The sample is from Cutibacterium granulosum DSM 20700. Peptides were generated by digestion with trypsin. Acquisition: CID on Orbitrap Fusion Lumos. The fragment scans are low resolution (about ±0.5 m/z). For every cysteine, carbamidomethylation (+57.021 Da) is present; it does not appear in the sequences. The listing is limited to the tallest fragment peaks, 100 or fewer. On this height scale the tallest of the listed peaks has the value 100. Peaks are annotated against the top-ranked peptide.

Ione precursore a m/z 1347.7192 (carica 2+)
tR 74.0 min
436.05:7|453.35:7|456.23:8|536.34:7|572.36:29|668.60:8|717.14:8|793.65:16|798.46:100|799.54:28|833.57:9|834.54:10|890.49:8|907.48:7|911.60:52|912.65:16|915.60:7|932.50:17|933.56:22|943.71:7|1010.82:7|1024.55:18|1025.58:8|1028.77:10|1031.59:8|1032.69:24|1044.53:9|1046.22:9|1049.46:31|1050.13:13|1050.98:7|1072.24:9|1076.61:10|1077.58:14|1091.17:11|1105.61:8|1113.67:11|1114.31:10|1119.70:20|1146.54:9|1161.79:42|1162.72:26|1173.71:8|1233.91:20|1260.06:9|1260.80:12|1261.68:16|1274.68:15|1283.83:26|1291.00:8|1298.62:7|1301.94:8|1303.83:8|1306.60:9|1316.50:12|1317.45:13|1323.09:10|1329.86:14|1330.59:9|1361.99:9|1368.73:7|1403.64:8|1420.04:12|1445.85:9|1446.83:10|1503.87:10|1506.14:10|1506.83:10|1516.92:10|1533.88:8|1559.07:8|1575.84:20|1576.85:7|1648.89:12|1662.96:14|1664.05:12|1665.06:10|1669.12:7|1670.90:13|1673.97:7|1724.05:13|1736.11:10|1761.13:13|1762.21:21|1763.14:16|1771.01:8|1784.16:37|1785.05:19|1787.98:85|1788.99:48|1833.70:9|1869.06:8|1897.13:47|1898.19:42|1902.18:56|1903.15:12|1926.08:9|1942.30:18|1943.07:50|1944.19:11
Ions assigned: 572.36 -> y4 | 793.65 -> b7 | 798.46 -> y6 | 799.54 -> y6 13C | 890.49 -> b8-NH3 | 907.48 -> b8 | 911.60 -> y7 | 912.65 -> y7 13C | 1024.55 -> y8 | 1025.58 -> y8 13C | 1072.24 -> y18 2+ | 1105.61 -> b20 2+ | 1119.70 -> b10 | 1161.79 -> y9 | 1162.72 -> y9 13C | 1233.91 -> y21 2+ | 1260.80 -> y10 | 1298.62 -> y22 2+ | 1329.86 -> b12-H2O or y11-H2O | 1446.83 -> y12 | 1516.92 -> b14-NH3 | 1533.88 -> b14 | 1575.84 -> y13 | 1576.85 -> y13 13C | 1670.90 -> b15 | 1673.97 -> y14-NH3 | 1771.01 -> y15-NH3 | 1784.16 -> b16 | 1785.05 -> b16 13C | 1787.98 -> y15 | 1788.99 -> y15 13C | 1897.13 -> b17 | 1898.19 -> b17 13C | 1902.18 -> y16 | 1903.15 -> y16 13C
Interpretation: VEPLLQLNPDEVSVHLLPESYFR [99%]
Mods: none
Molecular formula: C124H192N30O37
Share of listed intensity explained: 53%
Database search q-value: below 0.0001
Neutral mass: 2693.424 Da
Residues the ladder does not order: P3-L5, Q6-L7, P9-D10, V12-S13, P18-E19, Y21-R23